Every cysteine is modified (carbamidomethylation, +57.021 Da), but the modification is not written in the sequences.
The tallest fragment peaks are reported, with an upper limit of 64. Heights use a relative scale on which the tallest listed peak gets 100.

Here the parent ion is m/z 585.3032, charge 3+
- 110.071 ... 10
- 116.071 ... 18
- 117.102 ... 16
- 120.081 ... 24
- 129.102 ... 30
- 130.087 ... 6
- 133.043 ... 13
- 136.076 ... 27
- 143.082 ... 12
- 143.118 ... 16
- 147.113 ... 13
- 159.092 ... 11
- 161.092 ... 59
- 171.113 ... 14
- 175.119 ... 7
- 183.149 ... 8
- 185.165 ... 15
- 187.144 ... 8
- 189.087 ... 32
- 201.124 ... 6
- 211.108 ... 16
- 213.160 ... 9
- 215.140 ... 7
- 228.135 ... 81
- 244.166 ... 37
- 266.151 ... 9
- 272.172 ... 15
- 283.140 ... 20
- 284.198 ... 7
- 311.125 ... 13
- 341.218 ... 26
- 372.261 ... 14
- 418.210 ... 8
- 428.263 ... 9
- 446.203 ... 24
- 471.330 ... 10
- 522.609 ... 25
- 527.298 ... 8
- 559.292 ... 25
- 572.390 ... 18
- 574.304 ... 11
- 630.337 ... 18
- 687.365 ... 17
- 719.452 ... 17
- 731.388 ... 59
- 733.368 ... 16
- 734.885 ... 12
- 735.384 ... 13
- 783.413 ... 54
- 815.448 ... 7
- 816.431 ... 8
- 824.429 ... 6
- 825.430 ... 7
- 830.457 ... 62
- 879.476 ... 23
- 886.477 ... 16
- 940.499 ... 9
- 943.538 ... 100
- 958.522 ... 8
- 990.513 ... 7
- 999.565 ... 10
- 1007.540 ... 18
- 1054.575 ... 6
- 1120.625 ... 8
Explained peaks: 120.081 (immonium F), 129.102 (y1-H2O), 130.087 (y1-NH3), 133.043 (immonium C(cam)), 136.076 (immonium Y), 147.113 (y1), 161.092 (a2), 189.087 (b2), 244.166 (y2), 283.140 (internal-PGQ), 372.261 (y3), 446.203 (internal-PGQY), 471.330 (y4), 522.609 (y13³⁺), 559.292 (internal-PGQYI), 719.452 (y6), 734.885 (y12²⁺), 735.384 (y12²⁺ iso1), 783.413 (y13²⁺), 879.476 (y7), 990.513 (y8-NH3), 1007.540 (y8), 1120.625 (y9)
ID: TSPGQYIQCFTVKPK [secure]
Mods: only the fixed ones
Calculated monoisotopic mass: 1752.8869 Da
Mass error: +0.5 ppm
Matched intensity: 41%
Taxon: Mus musculus
Observed mass: 1752.888 Da
Looks chimeric with: AVLAQLGCPIK (2+), giving 171.113 (b2), 284.198 (b3), 574.304 (y5), 815.448 (y7), 999.565 (y9)

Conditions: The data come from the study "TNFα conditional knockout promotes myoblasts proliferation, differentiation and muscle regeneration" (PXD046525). Sample source (organism): Mus musculus. Experimental condition: material: primary myoblasts; genotype: floxed control (Tnf flox); time: 2 days differentiation; extract: nuclear protein fraction. Protease for the digest: trypsin. Acquisition: HCD on Orbitrap Exploris 480.